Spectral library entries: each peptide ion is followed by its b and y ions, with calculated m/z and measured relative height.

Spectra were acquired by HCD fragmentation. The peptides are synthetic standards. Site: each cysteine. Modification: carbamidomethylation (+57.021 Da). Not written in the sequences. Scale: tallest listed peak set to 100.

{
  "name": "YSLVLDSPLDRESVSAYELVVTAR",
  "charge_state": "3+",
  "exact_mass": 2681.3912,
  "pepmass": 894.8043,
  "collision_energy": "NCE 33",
  "ms2": [[1574.806, 3, "b14"], [1423.743, 3, "y13"], [1294.700, 4, "y12"], [1260.171, 9, "y23++"], [1216.655, 13, "y22++"], [1207.668, 4, "y11"], [1160.113, 42, "y21++"], [1110.579, 98, "y20++"], [1108.600, 25, "y10"], [1054.037, 64, "y19++"], [1021.568, 11, "y9"], [996.523, 100, "y18++"], [988.535, 6, "b9"], [953.007, 33, "y17++"], [950.531, 20, "y8"], [847.939, 3, "y15++"], [831.423, 2, "b15++"], [790.426, 30, "y14++"], [787.467, 22, "y7"], [738.372, 2, "b13++"], [691.366, 2, "b6"], [658.425, 24, "y6"], [576.339, 2, "b5"], [545.341, 19, "y5"], [463.255, 19, "b4"], [446.272, 21, "y4"], [364.187, 35, "b3"], [251.103, 33, "b2"], [246.156, 5, "y2"], [175.119, 19, "y1"]]
}

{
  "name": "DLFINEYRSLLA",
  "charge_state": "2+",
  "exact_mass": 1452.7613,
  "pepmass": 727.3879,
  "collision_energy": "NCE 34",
  "ms2": [[1251.637, 19, "b10"], [1225.658, 15, "y10"], [1138.553, 18, "b9"], [1078.589, 49, "y9"], [1051.521, 5, "b8"], [965.505, 100, "y8"], [851.462, 20, "y7"], [732.356, 3, "b6"], [722.420, 35, "y6"], [603.314, 2, "b5"], [569.780, 2, "b9++"], [559.356, 10, "y5"], [526.264, 1, "b8++"], [489.271, 6, "b4"], [376.187, 54, "b3"], [229.118, 80, "b2"], [203.139, 26, "y2"]]
}

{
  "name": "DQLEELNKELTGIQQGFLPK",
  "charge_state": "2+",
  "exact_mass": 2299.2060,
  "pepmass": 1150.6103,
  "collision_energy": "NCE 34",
  "ms2": [[1330.737, 13, "y12"], [1201.694, 21, "y11"], [1088.610, 18, "y10"], [987.562, 15, "y9"], [817.457, 14, "y7"], [615.262, 32, "b5"], [561.340, 11, "y5"], [486.219, 20, "b4"], [357.250, 19, "y3"], [357.177, 33, "b3"], [244.166, 100, "y2"], [244.093, 74, "b2"], [147.113, 20, "y1"]]
}

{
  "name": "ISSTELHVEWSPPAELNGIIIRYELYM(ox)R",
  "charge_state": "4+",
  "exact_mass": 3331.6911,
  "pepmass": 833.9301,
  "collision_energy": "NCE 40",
  "ms2": [[1269.611, 27, "b11"], [1233.628, 10, "y20++"], [1182.579, 18, "b10"], [1169.107, 7, "y19++"], [1076.067, 10, "y18++"], [1053.534, 8, "b27+++"], [1032.551, 29, "y17++"], [996.500, 62, "b9"], [984.025, 76, "y16++"], [935.498, 32, "y15++"], [899.980, 22, "y14++"], [867.457, 60, "b8"], [835.458, 29, "y13++"], [778.916, 22, "y12++"], [768.389, 83, "b7"], [732.362, 9, "b13++"], [721.895, 19, "y11++"], [693.384, 7, "y10++"], [688.703, 46, "y17+++"], [636.842, 6, "y9++"], [631.330, 14, "b6"], [598.302, 17, "y4"], [580.300, 17, "y8++"], [518.246, 30, "b5"], [201.123, 68, "b2"], [175.119, 100, "y1"]]
}

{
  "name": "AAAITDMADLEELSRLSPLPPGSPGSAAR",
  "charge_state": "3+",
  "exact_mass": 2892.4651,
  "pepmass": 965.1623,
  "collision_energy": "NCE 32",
  "ms2": [[1787.884, 5, "b17"], [1376.203, 3, "y27++"], [1340.684, 13, "y26++"], [1284.142, 100, "y25++"], [1233.618, 43, "y24++"], [1193.627, 12, "y13"], [1176.105, 36, "y23++"], [1110.585, 46, "y22++"], [1106.595, 37, "y12"], [1075.066, 43, "y21++"], [1017.553, 36, "y20++"], [1009.543, 4, "y11"], [999.514, 3, "b19++"], [973.466, 3, "b10"], [961.010, 19, "y19++"], [896.458, 83, "y10"], [831.968, 13, "y17++"], [799.406, 30, "y9"], [794.388, 3, "b15++"], [775.426, 10, "y16++"], [731.910, 4, "y15++"], [702.353, 4, "y8"], [674.318, 7, "b7"], [558.299, 9, "y6"], [543.277, 7, "b6"], [448.733, 92, "y10++"], [428.250, 6, "b5"], [400.206, 12, "y9++"], [327.203, 16, "b4"], [214.119, 78, "b3"], [175.119, 11, "y1"], [143.081, 25, "b2"]]
}

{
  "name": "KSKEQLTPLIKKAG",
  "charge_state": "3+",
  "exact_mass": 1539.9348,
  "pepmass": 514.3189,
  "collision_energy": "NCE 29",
  "ms2": [[1138.683, 2, "b10"], [1025.599, 2, "b9"], [827.535, 7, "y8"], [815.462, 29, "b7"], [726.487, 100, "y7"], [714.414, 10, "b6"], [706.927, 20, "y13++"], [697.940, 5, "b12++"], [663.411, 4, "y12++"], [633.893, 3, "b11++"], [629.434, 9, "y6"], [601.330, 6, "b5"], [599.364, 2, "y11++"], [569.845, 2, "b10++"], [516.350, 21, "y5"], [513.303, 6, "b9++"], [456.761, 6, "b8++"], [414.271, 12, "y8++"], [408.235, 33, "b7++"], [403.266, 16, "y4"], [363.747, 99, "y7++"], [357.711, 6, "b6++"], [315.221, 2, "y6++"], [275.171, 12, "y3"], [216.134, 6, "b2"], [147.076, 6, "y2"]]
}

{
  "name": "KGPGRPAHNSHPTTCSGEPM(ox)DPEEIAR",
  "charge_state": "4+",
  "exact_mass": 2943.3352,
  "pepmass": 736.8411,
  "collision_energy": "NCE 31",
  "ms2": [[1139.582, 7, "b11"], [1073.493, 16, "y9"], [1058.476, 2, "b20++"], [976.440, 8, "y8"], [939.421, 2, "y26+++"], [936.432, 100, "b18++"], [871.911, 13, "b17++"], [843.400, 7, "b16++"], [829.405, 21, "y7"], [799.884, 2, "b15++"], [714.378, 43, "y6"], [656.975, 6, "b19+++"], [624.624, 19, "b18+++"], [617.325, 3, "y5"], [581.609, 6, "b17+++"], [570.294, 9, "b11++"], [537.250, 97, "y9++"], [533.592, 2, "b15+++"], [488.724, 2, "y8++"], [488.283, 5, "y4"], [415.206, 3, "y7++"], [359.240, 7, "y3"], [357.693, 14, "y6++"], [246.156, 3, "y2"], [175.119, 3, "y1"]]
}

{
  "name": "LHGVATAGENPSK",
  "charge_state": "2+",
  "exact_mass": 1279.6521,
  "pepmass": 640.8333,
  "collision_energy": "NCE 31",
  "ms2": [[1030.516, 97, "y11"], [973.495, 9, "y10"], [950.469, 9, "b10"], [874.427, 32, "y9"], [836.426, 4, "b9"], [803.389, 19, "y8"], [702.342, 10, "y7"], [631.305, 13, "y6"], [584.291, 73, "y12++"], [579.325, 4, "b6"], [478.277, 9, "b5"], [445.241, 11, "y4"], [407.240, 18, "b4"], [331.198, 16, "y3"], [308.172, 21, "b3"], [251.150, 100, "b2"], [234.145, 3, "y2"], [147.113, 6, "y1"]]
}

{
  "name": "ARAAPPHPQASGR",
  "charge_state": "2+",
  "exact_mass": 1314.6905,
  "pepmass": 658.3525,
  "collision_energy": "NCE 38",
  "ms2": [[1088.560, 42, "y11"], [946.485, 100, "y9"], [849.433, 13, "y8"], [701.384, 66, "b7"], [615.321, 43, "y6"], [499.270, 15, "b10++"], [473.746, 64, "y9++"], [463.751, 19, "b9++"], [370.220, 24, "b4"], [228.146, 14, "b2"], [175.119, 15, "y1"]]
}

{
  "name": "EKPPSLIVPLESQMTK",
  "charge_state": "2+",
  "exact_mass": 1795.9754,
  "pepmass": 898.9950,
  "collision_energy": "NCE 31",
  "ms2": [[1539.845, 2, "y14"], [1442.792, 5, "y13"], [1345.740, 2, "y12"], [1258.708, 2, "y11"], [1145.623, 5, "y10"], [1032.539, 12, "y9"], [933.471, 26, "y8"], [864.519, 2, "b8"], [770.426, 100, "y14++"], [723.334, 2, "y6"], [594.292, 4, "y5"], [379.201, 4, "y3"], [355.198, 2, "b3"], [248.160, 5, "y2"], [147.113, 2, "y1"]]
}